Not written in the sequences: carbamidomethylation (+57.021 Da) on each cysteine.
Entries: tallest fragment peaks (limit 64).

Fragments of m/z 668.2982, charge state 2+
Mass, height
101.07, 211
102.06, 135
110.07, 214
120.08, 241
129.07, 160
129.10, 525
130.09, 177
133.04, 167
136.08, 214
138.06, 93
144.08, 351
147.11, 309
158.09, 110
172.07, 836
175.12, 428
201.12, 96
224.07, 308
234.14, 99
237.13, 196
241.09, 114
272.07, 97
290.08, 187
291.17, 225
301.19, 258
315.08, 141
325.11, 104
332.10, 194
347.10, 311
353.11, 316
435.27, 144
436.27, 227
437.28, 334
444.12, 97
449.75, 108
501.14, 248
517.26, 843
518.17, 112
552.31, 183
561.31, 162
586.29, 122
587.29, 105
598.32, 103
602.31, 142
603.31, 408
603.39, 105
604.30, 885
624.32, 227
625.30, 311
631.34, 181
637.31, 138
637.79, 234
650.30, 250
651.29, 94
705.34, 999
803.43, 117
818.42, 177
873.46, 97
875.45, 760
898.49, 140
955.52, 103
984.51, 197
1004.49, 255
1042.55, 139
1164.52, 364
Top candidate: [Carbamyl]-QCEGITSPEGSK (confident, 99%)
Calculated monoisotopic mass: 1334.5772 Da
Precursor mass error: +3.4 ppm
Matched intensity: 49%
Bonds covered: 9 of 11
Taxon: Homo sapiens
Fragment matches: Q immonium 101.07 | E immonium 102.06 | y1-18 129.10 | y1-17 130.09 | C(cam) immonium 133.04 | a1 144.08 | y1 147.11 | b1 172.07 | y2 234.14 | internal CE-18 272.07 | internal CE 290.08 | y3 291.17 | b2-17 315.08 | b2 332.10 | internal CEG 347.10 | b3-17 444.12 | b4-17 501.14 | y5 517.26 | b4 518.17 | y7 705.34 | y8 818.42 | y9 875.45 | y10 1004.49 | y11 1164.52

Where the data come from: Sample from Homo sapiens. Sample details: material: cell line; strain: SNU119. Proteolysis: trypsin. The fragmentation method was HCD.